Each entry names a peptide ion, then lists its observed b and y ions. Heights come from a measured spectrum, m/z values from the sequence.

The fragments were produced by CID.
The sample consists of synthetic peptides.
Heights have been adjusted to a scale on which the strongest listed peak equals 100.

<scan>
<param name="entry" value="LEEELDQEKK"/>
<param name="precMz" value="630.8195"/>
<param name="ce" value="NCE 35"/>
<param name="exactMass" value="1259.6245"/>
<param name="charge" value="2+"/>
<mz>243.134 275.208 324.172 372.177 380.714 404.250 501.219 532.309 557.767 574.278 614.303 647.336 729.330 760.420 857.389 889.463 986.431 1018.505 1114.526 1147.548</mz>
<int>33 31 1 17 3 5 100 58 1 44 10 56 33 62 6 51 36 98 9 8</int>
<label>"b2" "y2" "y5^2" "b3" "y6^2" "y3" "b4" "y4" "b9^2" "y9^2" "b5" "y5" "b6" "y6" "b7" "y7" "b8" "y8" "b9" "y9"</label>
</scan>

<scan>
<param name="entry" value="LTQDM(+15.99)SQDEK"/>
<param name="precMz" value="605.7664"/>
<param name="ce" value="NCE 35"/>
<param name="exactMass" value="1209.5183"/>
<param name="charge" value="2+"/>
<mz>215.139 276.155 343.198 391.182 434.671 458.225 498.701 519.241 549.224 605.260 692.292 753.308 820.351 868.335 935.378 996.394 1064.420 1097.442</mz>
<int>9 29 3 22 1 28 100 8 58 1 2 26 8 57 34 47 10 6</int>
<label>"b2" "y2" "b3" "y3" "y7^2" "b4" "y8^2" "y4" "y9^2" "b5" "b6" "y6" "b7" "y7" "b8" "y8" "b9" "y9"</label>
</scan>

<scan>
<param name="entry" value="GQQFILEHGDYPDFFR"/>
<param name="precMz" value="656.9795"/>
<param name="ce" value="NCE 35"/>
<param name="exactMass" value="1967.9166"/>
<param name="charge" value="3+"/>
<mz>175.119 186.087 235.132 292.645 314.146 322.187 341.171 422.703 461.214 469.256 477.246 480.217 505.756 508.727 563.270 574.298 577.257 584.283 641.778 681.336 687.382 693.328 698.320 750.841 816.425 844.399 897.910 953.484 956.455 959.426 1010.505 1016.447 1125.532 1153.506 1288.596</mz>
<int>1 2 1 1 12 2 57 20 14 14 4 1 2 1 21 23 23 15 23 93 8 5 100 5 5 18 1 1 1 2 1 7 10 1 16</int>
<label>"y1" "b2" "y3^2" "y4^2" "b3" "y2" "y5^2" "y6^2" "b4" "y3" "b8^2" "y7^2" "b9^2" "y8^2" "b10^2" "b5" "y9^2" "y4" "y10^2" "y5" "b6" "b12^2" "y11^2" "b13^2" "b7" "y6" "b15^2" "b8" "y15^2" "y7" "b9" "y8" "b10" "y9" "b11"</label>
</scan>

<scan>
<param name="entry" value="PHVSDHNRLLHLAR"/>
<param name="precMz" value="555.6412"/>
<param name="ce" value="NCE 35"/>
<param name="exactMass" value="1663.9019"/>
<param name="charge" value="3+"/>
<mz>175.119 180.124 211.113 235.119 246.156 248.653 268.627 305.195 334.187 337.156 359.240 394.178 421.219 472.228 496.299 496.809 536.246 565.339 585.312 609.383 622.852 653.842 666.368 673.305 710.384 715.902 722.467 745.902 784.432 787.348 878.568 943.449 992.611 1056.533 1129.670 1169.617 1331.729</mz>
<int>2 1 1 27 1 1 1 1 3 1 1 1 1 1 4 4 11 39 2 2 2 1 41 3 1 100 2 5 11 1 1 1 1 1 1 1 1</int>
<label>"y1" "y3^2" "b4^2" "b2" "y2" "y4^2" "b5^2" "y5^2" "b3" "b6^2" "y3" "b7^2" "b4" "b8^2" "y4" "y8^2" "b5" "y9^2" "b10^2" "y5" "y10^2" "b11^2" "y11^2" "b6" "b12^2" "y12^2" "y6" "b13^2" "y13^2" "b7" "y7" "b8" "y8" "b9" "y9" "b10" "y11"</label>
</scan>

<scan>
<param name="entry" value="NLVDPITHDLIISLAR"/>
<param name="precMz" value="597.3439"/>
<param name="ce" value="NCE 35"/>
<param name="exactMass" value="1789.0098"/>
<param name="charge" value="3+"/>
<mz>175.119 223.640 228.134 246.156 280.182 327.203 336.724 359.240 393.266 442.230 446.272 450.779 503.254 519.309 559.356 559.796 569.833 616.338 652.366 672.440 672.880 674.901 716.396 732.414 753.414 772.938 785.524 808.456 838.491 890.473 900.551 1005.500 1037.610 1118.584 1138.658 1231.668 1251.742 1344.752 1348.795 1431.784</mz>
<int>1 1 28 3 7 24 5 9 1 6 33 1 2 1 67 67 3 20 1 22 22 57 5 100 1 6 2 2 3 1 1 1 1 10 1 6 1 1 1 1</int>
<label>"y1" "y4^2" "b2" "y2" "y5^2" "b3" "y6^2" "y3" "y7^2" "b4" "y4" "y8^2" "b9^2" "y9^2" "y5" "b10^2" "y10^2" "b11^2" "b6" "y6" "b12^2" "y12^2" "b13^2" "y13^2" "b7" "b14^2" "y7" "b15^2" "y15^2" "b8" "y8" "b9" "y9" "b10" "y10" "b11" "y11" "b12" "y12" "b13"</label>
</scan>

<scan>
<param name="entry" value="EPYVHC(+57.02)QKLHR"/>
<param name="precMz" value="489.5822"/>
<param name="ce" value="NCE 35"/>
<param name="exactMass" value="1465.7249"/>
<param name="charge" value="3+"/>
<mz>175.119 213.135 227.103 277.182 312.178 341.211 421.227 425.262 457.695 489.756 521.742 539.290 553.357 578.284 620.822 626.293 646.814 681.415 786.324 841.446 978.505</mz>
<int>40 14 2 10 16 5 89 30 1 100 4 37 13 3 53 1 4 8 2 7 1</int>
<label>"y1" "y3^2" "b2" "y4^2" "y2" "y5^2" "y6^2" "y3" "b7^2" "y7^2" "b8^2" "y8^2" "y4" "b9^2" "y9^2" "b5" "b10^2" "y5" "b6" "y6" "y7"</label>
</scan>

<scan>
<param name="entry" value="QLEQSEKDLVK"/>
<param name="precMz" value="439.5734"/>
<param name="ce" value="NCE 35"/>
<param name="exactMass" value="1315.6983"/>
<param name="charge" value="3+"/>
<mz>147.113 180.136 237.650 242.150 246.181 301.697 359.265 366.219 371.193 409.735 422.214 473.764 474.292 479.727 499.251 536.269 538.285 585.804 586.283 594.827 602.387 715.326 731.430 818.462 1071.532</mz>
<int>6 1 1 4 4 5 18 3 5 79 21 80 44 3 1 1 100 6 6 8 4 1 3 1 1</int>
<label>"y1" "y3^2" "y4^2" "b2" "y2" "y5^2" "y3" "y6^2" "b3" "y7^2" "b7^2" "y8^2" "y4" "b8^2" "b4" "b9^2" "y9^2" "b10^2" "b5" "y10^2" "y5" "b6" "y6" "y7" "b9"</label>
</scan>

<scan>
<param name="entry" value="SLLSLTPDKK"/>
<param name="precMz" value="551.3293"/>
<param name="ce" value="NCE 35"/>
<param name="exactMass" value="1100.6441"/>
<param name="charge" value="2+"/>
<mz>201.123 275.208 294.671 314.207 351.213 390.235 394.729 401.239 451.271 478.277 487.287 507.813 514.324 588.335 615.371 701.419 712.424 788.451 827.451 901.535 955.546 1014.619</mz>
<int>29 43 1 12 1 2 6 9 98 5 38 6 8 54 22 35 1 100 24 54 4 1</int>
<label>"b2" "y2" "y5^2" "b3" "y6^2" "y3" "y7^2" "b4" "y8^2" "b9^2" "y4" "y9^2" "b5" "y5" "b6" "y6" "b7" "y7" "b8" "y8" "b9" "y9"</label>
</scan>

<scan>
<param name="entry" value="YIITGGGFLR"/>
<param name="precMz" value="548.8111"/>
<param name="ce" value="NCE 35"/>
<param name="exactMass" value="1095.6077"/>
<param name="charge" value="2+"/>
<mz>175.119 275.161 277.155 288.203 390.239 410.737 435.271 491.286 492.293 549.314 605.329 606.336 662.351 707.383 809.419 820.468 922.503 933.552</mz>
<int>3 1 54 3 17 15 6 19 9 1 3 42 1 61 2 100 3 1</int>
<label>"y1" "y5^2" "b2" "y2" "b3" "y8^2" "y3" "b4" "y4" "y5" "b6" "y6" "b7" "y7" "b8" "y8" "b9" "y9"</label>
</scan>